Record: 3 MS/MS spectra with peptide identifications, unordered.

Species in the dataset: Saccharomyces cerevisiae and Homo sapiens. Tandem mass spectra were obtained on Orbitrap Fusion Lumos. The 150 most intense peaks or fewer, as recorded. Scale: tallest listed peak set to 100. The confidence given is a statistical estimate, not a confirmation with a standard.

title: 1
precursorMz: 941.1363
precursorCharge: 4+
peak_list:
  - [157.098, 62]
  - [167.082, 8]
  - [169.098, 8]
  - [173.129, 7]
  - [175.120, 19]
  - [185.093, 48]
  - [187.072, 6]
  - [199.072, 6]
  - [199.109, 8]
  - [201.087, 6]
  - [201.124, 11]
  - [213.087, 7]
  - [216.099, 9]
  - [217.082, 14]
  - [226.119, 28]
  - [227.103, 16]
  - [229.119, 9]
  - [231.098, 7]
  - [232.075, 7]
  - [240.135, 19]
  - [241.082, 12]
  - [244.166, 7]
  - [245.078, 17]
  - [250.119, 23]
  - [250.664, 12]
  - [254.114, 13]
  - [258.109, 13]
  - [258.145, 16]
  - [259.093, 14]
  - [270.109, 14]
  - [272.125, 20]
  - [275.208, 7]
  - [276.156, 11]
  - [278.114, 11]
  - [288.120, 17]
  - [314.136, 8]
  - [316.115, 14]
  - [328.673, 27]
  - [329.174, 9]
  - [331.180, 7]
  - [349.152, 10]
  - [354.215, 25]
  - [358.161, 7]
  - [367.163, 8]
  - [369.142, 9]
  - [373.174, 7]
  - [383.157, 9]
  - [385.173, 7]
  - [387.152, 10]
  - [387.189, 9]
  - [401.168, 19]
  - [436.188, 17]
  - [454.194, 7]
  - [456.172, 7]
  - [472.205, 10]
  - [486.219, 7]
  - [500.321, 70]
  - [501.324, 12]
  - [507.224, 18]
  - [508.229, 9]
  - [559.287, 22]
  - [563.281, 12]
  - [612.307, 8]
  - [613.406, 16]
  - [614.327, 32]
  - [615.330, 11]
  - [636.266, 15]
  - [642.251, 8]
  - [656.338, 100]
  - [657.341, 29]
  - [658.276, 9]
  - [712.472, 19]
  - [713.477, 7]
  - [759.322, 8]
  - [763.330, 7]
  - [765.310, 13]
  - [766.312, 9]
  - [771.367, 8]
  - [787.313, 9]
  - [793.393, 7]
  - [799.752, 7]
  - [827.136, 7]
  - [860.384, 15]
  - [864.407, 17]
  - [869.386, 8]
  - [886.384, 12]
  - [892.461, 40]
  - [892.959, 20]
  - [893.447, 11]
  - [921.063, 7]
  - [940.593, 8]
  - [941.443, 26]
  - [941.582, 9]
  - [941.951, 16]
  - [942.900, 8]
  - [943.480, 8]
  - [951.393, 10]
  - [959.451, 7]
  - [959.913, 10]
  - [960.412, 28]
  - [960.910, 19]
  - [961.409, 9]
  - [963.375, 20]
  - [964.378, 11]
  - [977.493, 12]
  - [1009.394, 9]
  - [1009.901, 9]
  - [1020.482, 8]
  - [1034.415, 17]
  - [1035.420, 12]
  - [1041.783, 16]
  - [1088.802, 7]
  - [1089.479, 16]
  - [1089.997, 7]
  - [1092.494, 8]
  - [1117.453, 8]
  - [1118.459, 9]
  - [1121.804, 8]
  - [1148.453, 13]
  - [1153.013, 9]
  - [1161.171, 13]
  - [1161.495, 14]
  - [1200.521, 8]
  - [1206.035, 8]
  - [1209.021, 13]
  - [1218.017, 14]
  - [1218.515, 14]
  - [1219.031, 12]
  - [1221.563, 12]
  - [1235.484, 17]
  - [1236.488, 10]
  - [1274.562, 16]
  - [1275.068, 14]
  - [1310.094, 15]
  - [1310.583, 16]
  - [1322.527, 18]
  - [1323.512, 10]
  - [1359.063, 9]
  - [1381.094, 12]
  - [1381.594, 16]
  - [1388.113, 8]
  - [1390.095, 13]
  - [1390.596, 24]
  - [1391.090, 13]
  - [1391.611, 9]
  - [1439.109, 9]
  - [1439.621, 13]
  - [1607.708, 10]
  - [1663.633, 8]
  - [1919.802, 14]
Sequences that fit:
  SPSEAADEVC[Carbamidomethyl]ALEEKEPQKNESSNAS[Phospho]EEEAC[Carbamidomethyl]EK [0.98]
Explained intensity: 31%
Annotated peaks: 157.098: a2, 167.082: b2-H2O, 185.093: b2, 254.114: y4++, 258.109: internal AAD, 258.145: y2-H2O, 270.109: internal SEA-H2O, 272.125: b3, 276.156: y2, 288.120: internal SEA, 314.136: internal PSE, 316.115: internal ADE, 354.215: internal PQK, 373.174: a4, 383.157: y6++, 385.173: internal PSEA, 387.152: internal EAAD, 387.189: internal EEK, 401.168: b4, 436.188: y3, 454.194: b5-H2O, 472.205: b5, 507.224: y4, 508.229: y4 isotope, 636.266: y5, 658.276: b7, 759.322: a8, 765.310: y6, 766.312: y6 isotope, 787.313: b8, 886.384: b9, 959.913: y17-H3PO4++, 963.375: y8-H3PO4, 964.378: y8-H3PO4 isotope, 1034.415: y9-H3PO4, 1035.420: y9-H3PO4 isotope, 1117.453: b11, 1118.459: b11 isotope, 1148.453: y10-H3PO4, 1153.013: y20-H3PO4++, 1206.035: b22-H2O++, 1235.484: y11-H3PO4, 1236.488: y11-H3PO4 isotope, 1322.527: y12-H3PO4, 1323.512: y12-H3PO4 isotope

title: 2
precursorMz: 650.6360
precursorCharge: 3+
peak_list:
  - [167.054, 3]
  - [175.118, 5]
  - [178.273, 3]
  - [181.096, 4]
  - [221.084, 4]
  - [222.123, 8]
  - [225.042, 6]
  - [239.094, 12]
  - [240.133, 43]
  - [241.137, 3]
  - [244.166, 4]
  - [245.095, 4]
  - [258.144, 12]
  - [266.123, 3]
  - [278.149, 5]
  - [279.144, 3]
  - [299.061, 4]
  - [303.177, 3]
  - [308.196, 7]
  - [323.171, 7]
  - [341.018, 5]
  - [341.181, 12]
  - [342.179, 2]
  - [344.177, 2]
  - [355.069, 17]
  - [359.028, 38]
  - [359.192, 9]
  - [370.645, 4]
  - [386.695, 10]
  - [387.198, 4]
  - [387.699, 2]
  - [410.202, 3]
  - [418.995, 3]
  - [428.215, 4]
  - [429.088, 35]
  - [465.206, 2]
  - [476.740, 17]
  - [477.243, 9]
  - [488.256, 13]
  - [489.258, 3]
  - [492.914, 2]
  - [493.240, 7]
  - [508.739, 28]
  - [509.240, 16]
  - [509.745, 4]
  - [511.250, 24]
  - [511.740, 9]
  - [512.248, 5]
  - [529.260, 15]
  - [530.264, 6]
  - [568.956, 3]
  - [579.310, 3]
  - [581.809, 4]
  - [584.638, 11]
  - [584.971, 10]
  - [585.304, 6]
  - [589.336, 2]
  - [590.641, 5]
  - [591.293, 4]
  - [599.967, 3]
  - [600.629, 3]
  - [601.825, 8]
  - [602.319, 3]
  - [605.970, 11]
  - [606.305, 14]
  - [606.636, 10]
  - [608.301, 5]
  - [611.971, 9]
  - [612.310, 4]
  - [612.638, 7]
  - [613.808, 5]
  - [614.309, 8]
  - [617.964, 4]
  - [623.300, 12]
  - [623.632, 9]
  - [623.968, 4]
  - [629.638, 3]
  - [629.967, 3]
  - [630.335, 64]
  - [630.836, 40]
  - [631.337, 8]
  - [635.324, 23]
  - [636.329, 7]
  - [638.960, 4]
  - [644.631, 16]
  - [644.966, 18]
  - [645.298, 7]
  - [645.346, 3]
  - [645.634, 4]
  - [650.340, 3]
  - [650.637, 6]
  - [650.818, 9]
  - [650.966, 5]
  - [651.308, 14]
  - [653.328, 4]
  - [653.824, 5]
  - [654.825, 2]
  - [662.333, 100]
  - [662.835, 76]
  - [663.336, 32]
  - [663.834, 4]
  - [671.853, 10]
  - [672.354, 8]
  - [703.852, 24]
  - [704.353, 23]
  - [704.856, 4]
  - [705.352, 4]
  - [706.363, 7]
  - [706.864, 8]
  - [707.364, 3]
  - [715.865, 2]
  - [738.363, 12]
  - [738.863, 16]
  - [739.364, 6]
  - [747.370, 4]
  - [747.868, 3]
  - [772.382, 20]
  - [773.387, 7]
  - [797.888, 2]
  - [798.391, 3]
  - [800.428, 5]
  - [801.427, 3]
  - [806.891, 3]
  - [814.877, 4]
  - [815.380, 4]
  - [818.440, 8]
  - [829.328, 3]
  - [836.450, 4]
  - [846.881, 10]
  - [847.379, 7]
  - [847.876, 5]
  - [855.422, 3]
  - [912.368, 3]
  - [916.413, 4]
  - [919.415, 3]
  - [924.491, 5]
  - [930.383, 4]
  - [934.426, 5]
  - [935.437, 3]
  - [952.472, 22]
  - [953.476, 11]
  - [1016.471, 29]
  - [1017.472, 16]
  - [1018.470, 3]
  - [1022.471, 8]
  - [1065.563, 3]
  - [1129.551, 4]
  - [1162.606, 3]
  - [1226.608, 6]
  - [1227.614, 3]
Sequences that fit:
  EKTST[Phospho]PPLPM[Oxidation]HFNAQR [0.90]
  EKTS[Phospho]TPPLPM[Oxidation]HFNAQR [0.05]
Explained intensity: 63%
Annotated peaks for the first candidate: 175.118: y1, 240.133: b2-H2O, 241.137: b2-H2O isotope, 245.095: internal PM[Oxidation], 258.144: b2, 303.177: y2, 308.196: internal PPL, 341.181: b3-H2O, 342.179: b3-H2O isotope, 359.192: b3, 386.695: y6++, 387.198: y6++ isotope, 387.699: y6++ 2nd isotope, 428.215: b4-H2O, 476.740: y8-CH4SO++, 477.243: y8-CH4SO++ isotope, 488.256: y4, 489.258: y4 isotope, 508.739: y8++, 509.240: y8++ isotope, 509.745: y8++ 2nd isotope, 529.260: b5-H3PO4, 530.264: b5-H3PO4 isotope, 581.809: y10-CH4SO++, 613.808: y10++, 630.335: y11-CH4SO++, 630.836: y11-CH4SO++ isotope, 631.337: y11-CH4SO++ 2nd isotope, 635.324: y5, 636.329: y5 isotope, 644.631: parent-H2O+++, 644.966: parent-H2O+++ isotope, 645.298: parent-H2O+++ 2nd isotope, 645.634: parent-H2O+++ 3rd isotope, 650.637: parent+++, 650.966: parent+++ isotope, 653.824: y11-NH3++, 662.333: y11++, 662.835: y11++ isotope, 663.336: y11++ 2nd isotope, 663.834: y11++ 3rd isotope, 703.852: y12-H3PO4++, 704.353: y12-H3PO4++ isotope, 704.856: y12-H3PO4++ 2nd isotope, 705.352: y12-H3PO4++ 3rd isotope, 739.364: internal PLPM[Oxidation]HF, 747.370: y13-H3PO4++, 747.868: y13-H3PO4++ isotope, 772.382: y6, 773.387: y6 isotope, 797.888: y14-H3PO4++, 798.391: y14-H3PO4++ isotope, 814.877: y14-CH4SO++, 815.380: y14-CH4SO++ isotope, 836.450: b8-H3PO4, 846.881: y14++, 847.379: y14++ isotope, 847.876: y14++ 2nd isotope, 855.422: y7-CH4SO, 916.413: b8-H2O, 919.415: y7, 934.426: b8, 935.437: b8 isotope, 952.472: y8-CH4SO, 953.476: y8-CH4SO isotope, 1016.471: y8, 1017.472: y8 isotope, 1018.470: y8 2nd isotope, 1065.563: y9-CH4SO, 1129.551: y9, 1162.606: y10-CH4SO, 1226.608: y10, 1227.614: y10 isotope

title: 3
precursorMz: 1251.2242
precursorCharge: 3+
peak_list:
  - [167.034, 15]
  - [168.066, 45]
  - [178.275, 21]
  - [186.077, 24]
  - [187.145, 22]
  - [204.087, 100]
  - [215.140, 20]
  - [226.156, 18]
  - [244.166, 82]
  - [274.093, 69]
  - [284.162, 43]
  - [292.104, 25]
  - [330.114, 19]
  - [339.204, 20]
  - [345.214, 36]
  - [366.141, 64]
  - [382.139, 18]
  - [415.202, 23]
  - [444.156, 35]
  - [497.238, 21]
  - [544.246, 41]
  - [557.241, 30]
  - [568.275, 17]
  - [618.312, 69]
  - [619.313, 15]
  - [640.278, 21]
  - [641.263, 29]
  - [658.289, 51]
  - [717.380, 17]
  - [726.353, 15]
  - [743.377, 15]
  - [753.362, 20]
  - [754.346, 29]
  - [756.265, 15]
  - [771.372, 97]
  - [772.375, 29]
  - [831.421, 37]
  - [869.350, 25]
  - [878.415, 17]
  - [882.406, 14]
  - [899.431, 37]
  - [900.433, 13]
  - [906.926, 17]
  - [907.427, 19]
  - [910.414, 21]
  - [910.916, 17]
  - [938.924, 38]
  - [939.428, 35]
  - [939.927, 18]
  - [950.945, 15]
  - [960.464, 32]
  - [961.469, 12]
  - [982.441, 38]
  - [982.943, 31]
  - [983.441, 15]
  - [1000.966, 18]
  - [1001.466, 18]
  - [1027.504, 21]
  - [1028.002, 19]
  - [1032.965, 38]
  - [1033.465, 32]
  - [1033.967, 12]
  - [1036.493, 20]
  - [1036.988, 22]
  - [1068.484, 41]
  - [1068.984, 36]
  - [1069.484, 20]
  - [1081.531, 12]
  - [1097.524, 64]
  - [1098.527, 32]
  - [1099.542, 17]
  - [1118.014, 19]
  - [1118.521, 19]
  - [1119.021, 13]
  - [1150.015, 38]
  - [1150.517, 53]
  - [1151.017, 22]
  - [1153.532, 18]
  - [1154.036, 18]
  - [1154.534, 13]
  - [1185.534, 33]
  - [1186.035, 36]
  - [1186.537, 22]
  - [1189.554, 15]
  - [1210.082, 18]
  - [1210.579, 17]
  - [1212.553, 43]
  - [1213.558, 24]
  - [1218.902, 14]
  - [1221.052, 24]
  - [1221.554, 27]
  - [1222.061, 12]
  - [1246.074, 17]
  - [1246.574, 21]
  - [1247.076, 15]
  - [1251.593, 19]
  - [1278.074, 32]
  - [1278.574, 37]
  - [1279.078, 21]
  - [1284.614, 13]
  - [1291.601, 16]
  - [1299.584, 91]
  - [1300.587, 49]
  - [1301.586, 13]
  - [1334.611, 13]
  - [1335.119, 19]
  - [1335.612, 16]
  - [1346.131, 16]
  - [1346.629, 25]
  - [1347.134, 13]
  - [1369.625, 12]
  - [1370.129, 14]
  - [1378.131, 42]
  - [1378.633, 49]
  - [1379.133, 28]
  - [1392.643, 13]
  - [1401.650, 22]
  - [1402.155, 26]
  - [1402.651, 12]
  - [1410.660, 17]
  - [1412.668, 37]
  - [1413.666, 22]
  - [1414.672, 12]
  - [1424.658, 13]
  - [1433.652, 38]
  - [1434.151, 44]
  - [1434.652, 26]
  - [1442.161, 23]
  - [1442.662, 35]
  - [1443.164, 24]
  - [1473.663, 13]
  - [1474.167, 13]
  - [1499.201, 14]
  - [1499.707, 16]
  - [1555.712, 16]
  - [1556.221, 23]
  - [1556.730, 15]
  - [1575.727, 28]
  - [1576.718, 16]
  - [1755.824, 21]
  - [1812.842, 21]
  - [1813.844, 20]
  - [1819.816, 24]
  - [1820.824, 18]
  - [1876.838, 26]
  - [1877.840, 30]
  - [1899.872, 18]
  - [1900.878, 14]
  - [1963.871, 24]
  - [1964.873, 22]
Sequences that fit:
  TLS[Phospho]MENIQSLNAAYATSGPM[Oxidation]YLSDHENVGSETPK [0.95]
Explained intensity: 75%
Annotated peaks: 187.145: a2, 215.140: b2, 226.156: y2-H2O, 244.166: y2, 284.162: b3-H3PO4, 345.214: y3, 382.139: b3, 415.202: b4-H3PO4, 544.246: b5-H3PO4, 618.312: y6, 619.313: y6 isotope, 658.289: b6-H3PO4, 717.380: y7, 756.265: b6, 771.372: b7-H3PO4, 772.375: b7-H3PO4 isotope, 831.421: y8, 869.350: b7, 878.415: y16-CH4SO++, 899.431: b8-H3PO4, 900.433: b8-H3PO4 isotope, 906.926: y17-CH4SO++, 907.427: y17-CH4SO++ isotope, 910.414: y16++, 910.916: y16++ isotope, 938.924: y17++, 939.428: y17++ isotope, 939.927: y17++ 2nd isotope, 960.464: y9, 961.469: y9 isotope, 982.441: y18++, 982.943: y18++ isotope, 983.441: y18++ 2nd isotope, 1000.966: y19-CH4SO++, 1001.466: y19-CH4SO++ isotope, 1032.965: y19++, 1033.465: y19++ isotope, 1033.967: y19++ 2nd isotope, 1036.493: y20-CH4SO++, 1036.988: y20-CH4SO++ isotope, 1068.484: y20++, 1068.984: y20++ isotope, 1069.484: y20++ 2nd isotope, 1097.524: y10, 1098.527: y10 isotope, 1099.542: y10 2nd isotope, 1118.014: y21-CH4SO++, 1118.521: y21-CH4SO++ isotope, 1119.021: y21-CH4SO++ 2nd isotope, 1150.015: y21++, 1150.517: y21++ isotope, 1151.017: y21++ 2nd isotope, 1153.532: y22-CH4SO++, 1154.036: y22-CH4SO++ isotope, 1154.534: y22-CH4SO++ 2nd isotope, 1185.534: y22++, 1186.035: y22++ isotope, 1186.537: y22++ 2nd isotope, 1212.553: y11, 1213.558: y11 isotope, 1221.052: y23++, 1221.554: y23++ isotope, 1222.061: y23++ 2nd isotope, 1246.074: y24-CH4SO++, 1246.574: y24-CH4SO++ isotope, 1247.076: y24-CH4SO++ 2nd isotope, 1278.074: y24++, 1278.574: y24++ isotope, 1279.078: y24++ 2nd isotope, 1299.584: y12, 1300.587: y12 isotope, 1301.586: y12 2nd isotope, 1334.611: y25++, 1335.119: y25++ isotope, 1335.612: y25++ 2nd isotope, 1346.131: y26-CH4SO++, 1346.629: y26-CH4SO++ isotope, 1347.134: y26-CH4SO++ 2nd isotope, 1369.625: y26-NH3++, 1370.129: y26-NH3++ isotope, 1378.131: y26++, 1378.633: y26++ isotope, 1379.133: y26++ 2nd isotope, 1412.668: y13, 1413.666: y13 isotope, 1414.672: y13 2nd isotope, 1433.652: y27-NH3++, 1434.151: y27-NH3++ isotope, 1434.652: y27-NH3++ 2nd isotope, 1442.161: y27++, 1442.662: y27++ isotope, 1443.164: y27++ 2nd isotope, 1555.712: y29++, 1556.221: y29++ isotope, 1556.730: y29++ 2nd isotope, 1575.727: y14, 1576.718: y14 isotope, 1755.824: y16-CH4SO, 1812.842: y17-CH4SO, 1813.844: y17-CH4SO isotope, 1819.816: y16, 1820.824: y16 isotope, 1876.838: y17, 1877.840: y17 isotope, 1899.872: y18-CH4SO, 1900.878: y18-CH4SO isotope, 1963.871: y18, 1964.873: y18 isotope